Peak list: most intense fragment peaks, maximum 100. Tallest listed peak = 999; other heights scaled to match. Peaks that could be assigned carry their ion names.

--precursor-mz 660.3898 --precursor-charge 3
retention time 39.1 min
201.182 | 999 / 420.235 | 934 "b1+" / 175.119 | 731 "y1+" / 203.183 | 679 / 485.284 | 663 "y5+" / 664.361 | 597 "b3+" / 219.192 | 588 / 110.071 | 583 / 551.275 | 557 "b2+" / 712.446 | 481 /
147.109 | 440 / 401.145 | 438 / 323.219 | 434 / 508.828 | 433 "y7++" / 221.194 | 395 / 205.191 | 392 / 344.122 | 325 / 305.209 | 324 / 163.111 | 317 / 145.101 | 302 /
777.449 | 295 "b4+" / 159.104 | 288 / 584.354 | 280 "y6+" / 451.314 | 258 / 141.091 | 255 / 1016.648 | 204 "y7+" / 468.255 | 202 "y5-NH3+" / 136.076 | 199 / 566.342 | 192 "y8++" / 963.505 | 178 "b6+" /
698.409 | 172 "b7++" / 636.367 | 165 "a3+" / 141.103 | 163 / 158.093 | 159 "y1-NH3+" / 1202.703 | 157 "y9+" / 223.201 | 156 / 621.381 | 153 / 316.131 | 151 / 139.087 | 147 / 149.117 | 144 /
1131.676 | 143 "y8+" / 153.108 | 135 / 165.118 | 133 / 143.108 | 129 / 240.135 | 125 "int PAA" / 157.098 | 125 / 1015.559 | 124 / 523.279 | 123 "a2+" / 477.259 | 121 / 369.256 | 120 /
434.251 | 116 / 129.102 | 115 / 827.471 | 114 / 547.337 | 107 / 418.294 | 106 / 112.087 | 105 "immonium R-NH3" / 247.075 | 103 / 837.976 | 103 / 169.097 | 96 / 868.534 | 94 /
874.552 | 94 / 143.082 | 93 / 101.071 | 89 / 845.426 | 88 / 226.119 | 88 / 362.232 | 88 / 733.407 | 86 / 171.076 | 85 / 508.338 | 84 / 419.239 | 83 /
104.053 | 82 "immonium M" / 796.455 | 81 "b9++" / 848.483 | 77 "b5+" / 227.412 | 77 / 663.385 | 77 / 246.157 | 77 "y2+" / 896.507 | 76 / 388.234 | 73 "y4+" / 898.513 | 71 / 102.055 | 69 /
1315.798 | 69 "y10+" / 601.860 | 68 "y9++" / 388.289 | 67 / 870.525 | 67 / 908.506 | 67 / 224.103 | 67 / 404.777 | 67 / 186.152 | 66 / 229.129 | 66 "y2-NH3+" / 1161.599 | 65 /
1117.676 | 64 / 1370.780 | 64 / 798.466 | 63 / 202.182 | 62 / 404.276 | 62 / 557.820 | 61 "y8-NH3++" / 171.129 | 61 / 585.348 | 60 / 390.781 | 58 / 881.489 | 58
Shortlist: {"[iTRAQ8plex]-DMLLAN[Deamidated]K[iTRAQ8plex]VPAAAR": "confident"}
Mods: an iTRAQ 8-plex tag on the N-terminus, deamidation on N6 and an iTRAQ 8-plex tag on K7 | Formula: C73[13C]14H151N23[15N]2O24S | Calculated monoisotopic mass: 1978.1495 Da | Precursor mass error: -1.0 ppm | Intensity explained: 36% | Cleavages seen: 11 of 12 | From protein: Large ribosomal subunit protein uL10 (RPLP0, A0A8C2RIA3) | Position in protein: 100-112 | Species: Capra hircus | Order not shown by the fragments: none

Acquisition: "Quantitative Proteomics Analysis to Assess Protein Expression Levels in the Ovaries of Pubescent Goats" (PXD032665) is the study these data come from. The sample analysed here came from Capra hircus. Sample conditions: strain: Anhui white goat; material: ovary; itraq mix: prepubertal and pubertal ovaries. Digest: trypsin. The mass spectrometer used for acquisition was Q Exactive HF.